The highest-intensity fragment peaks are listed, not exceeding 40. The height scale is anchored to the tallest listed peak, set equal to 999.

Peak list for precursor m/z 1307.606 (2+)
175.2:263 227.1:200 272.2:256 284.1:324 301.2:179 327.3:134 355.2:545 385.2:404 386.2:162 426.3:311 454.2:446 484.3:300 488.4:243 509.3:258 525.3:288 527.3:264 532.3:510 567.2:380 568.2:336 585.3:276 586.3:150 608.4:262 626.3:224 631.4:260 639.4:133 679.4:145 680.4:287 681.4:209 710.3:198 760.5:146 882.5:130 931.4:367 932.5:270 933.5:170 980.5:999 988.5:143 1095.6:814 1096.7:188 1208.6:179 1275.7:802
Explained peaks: y1 175.2, y6 532.3, y7 631.4, y8 760.5, y10 980.5, y11 1095.6, y12 1208.6, b6 527.3, b7 626.3, b10 882.5, b6-H2O 509.3, b7-H2O 608.4, b8-H2O 679.4, b8-NH3 680.4, y11 M+1 1096.7
ID: TAPEGAVANAYDM(ox)VIN(deam)GYEVGGGSVR (90%)
Modified residues: oxidation on M13 and deamidation on N16
Theoretical neutral mass: 2613.2017 Da
Share of listed intensity explained: 41%
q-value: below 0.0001
Residues the ladder does not order: T1-A6, A8-A10, Y11-V14, G17-Y18, G21-V25

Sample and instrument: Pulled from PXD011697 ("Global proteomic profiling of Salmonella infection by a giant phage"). Conditions of this sample: organism: Salmonella enterica serovar Typhimurium; material: cells; medium: M9CA medium with glucose. Digestion of the proteins employed trypsin. What were the spectra measured on? Orbitrap Fusion Lumos. Fragments were measured at unit resolution, so match them within 0.5 m/z.